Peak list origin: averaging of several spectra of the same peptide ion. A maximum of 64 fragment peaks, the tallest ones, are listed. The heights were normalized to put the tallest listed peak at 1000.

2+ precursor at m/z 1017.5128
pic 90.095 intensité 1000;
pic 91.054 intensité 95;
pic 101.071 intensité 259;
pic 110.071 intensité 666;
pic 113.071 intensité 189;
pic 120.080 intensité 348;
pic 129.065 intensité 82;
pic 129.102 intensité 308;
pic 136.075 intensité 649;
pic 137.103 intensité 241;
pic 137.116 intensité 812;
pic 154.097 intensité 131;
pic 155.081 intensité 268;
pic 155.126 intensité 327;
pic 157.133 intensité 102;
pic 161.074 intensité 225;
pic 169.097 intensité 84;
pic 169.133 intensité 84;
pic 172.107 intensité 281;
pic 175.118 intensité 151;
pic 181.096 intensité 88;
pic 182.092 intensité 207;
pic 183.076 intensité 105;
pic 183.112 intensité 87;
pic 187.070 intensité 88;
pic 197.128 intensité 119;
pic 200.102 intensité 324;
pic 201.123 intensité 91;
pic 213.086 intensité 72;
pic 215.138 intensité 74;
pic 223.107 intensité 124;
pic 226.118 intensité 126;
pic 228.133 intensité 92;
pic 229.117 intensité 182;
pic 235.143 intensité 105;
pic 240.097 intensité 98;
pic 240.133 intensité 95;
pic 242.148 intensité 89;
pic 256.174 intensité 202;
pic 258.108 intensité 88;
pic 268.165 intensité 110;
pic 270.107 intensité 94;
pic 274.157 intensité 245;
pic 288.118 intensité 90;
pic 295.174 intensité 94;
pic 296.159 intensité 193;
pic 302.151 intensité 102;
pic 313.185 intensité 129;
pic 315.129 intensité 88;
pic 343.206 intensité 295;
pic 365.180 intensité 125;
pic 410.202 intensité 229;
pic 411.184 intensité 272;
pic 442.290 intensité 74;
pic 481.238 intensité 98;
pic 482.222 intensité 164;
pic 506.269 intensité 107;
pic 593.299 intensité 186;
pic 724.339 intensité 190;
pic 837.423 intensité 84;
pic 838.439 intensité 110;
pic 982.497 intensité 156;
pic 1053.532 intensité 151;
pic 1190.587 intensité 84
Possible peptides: {"QALDAAGFK[+8.0142]DTAIMSYSTK[+8.0142]": 0.99}
Theoretical neutral mass: 2033.0110 Da | Backbone bonds with an ion: 9 of 18 | Source protein: Delta-aminolevulinic acid dehydratase (hemB, P0ACB2) | Residues: 177-195 | Residues the ladder does not order: Q1-A2, D4-A12
Peak identities: a1 101.07; imm. F 120.08; imm. Y 136.08; y1-H2O 137.12; y1 155.13; a2 172.11; b2-H2O 182.09; b2-NH3 183.08; b2 200.10; y2 256.17; int DAA 258.11; int DTA-H2O 270.11; int DTA 288.12; b3-H2O 295.17; b3-NH3 296.16; b3 313.19; int DAAG 315.13; y3 343.21; b4-H2O 410.20; b4-NH3 411.18; b5-H2O 481.24; b5-NH3 482.22; y4 506.27; y5 593.30; y6 724.34; y7 837.42

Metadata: Sample source (organism): Escherichia coli. Fragmentation mode: HCD.